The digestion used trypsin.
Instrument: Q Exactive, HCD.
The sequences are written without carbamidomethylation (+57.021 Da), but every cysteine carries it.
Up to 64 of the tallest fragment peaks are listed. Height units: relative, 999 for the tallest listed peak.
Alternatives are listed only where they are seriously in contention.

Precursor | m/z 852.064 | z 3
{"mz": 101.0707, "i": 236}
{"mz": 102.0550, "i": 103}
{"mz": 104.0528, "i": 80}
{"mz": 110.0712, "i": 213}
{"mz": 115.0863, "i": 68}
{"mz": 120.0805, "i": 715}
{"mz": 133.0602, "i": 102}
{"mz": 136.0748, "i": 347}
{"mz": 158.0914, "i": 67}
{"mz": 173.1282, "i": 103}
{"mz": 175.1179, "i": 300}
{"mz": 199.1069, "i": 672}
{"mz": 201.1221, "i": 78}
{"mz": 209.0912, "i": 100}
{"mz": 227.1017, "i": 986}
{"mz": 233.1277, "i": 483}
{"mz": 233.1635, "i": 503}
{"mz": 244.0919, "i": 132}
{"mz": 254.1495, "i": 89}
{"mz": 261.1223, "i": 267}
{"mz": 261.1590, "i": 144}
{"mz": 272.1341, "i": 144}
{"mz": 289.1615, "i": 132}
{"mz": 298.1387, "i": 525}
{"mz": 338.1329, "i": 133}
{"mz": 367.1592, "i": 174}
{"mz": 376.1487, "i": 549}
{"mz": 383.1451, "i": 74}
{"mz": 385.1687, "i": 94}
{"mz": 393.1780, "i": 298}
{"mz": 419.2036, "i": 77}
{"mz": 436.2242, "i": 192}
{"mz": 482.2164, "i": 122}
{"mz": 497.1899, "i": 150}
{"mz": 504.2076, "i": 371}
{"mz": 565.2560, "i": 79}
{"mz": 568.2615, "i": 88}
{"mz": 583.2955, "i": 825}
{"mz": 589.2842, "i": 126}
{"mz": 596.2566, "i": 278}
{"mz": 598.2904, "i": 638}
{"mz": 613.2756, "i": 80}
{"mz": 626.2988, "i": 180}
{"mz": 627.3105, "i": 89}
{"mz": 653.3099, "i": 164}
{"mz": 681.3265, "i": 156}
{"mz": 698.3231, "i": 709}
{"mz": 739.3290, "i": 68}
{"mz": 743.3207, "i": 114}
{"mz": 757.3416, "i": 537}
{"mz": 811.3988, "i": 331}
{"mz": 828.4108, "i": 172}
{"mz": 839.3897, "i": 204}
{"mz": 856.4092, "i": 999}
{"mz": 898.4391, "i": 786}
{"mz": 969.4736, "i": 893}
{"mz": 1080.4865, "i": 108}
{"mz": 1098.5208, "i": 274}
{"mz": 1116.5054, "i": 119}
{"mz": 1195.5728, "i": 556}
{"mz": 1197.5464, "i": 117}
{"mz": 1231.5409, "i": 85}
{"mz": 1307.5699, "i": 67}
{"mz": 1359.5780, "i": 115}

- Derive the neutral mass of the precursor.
  Mass (neutral) 2553.170 Da, computed as (m/z − 1.00728) × 3.

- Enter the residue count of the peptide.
  22 residues.

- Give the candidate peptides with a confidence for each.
  LFNGGHMVP[Oxidation]M[Oxidation]DQPEASLDFFNR, strong

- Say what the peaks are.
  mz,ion
101.07,Imm-Q
102.06,Imm-E
104.05,Imm-M
110.07,Imm-H
120.08,Imm-F
158.09,y1-NH3
173.13,internal-SL-CO
175.12,y1
199.11,internal-PE-CO
201.12,internal-SL
209.09,internal-PE-H2O
227.10,internal-PE
233.16,a2
244.09,internal-DQ
261.16,b2
272.13,y2-NH3
289.16,y2
298.14,internal-PEA
385.17,internal-PEAS
419.20,y3-NH3
436.22,y3
583.30,y4
589.28,y10-H2O^2
598.29,y10^2
626.30,b6
653.31,y11-H2O^2
698.32,y5
739.33,b7-H2O
757.34,b7
811.40,y6
828.41,a8
839.39,b8-NH3
856.41,b8
898.44,y7
1098.52,y9
1116.51,b10
1195.57,y10
1359.58,b12

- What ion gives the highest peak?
  The peak at m/z 856.4092 is assigned to b8, which represents the first 8 residues (LFNGGHMV), charge 1+.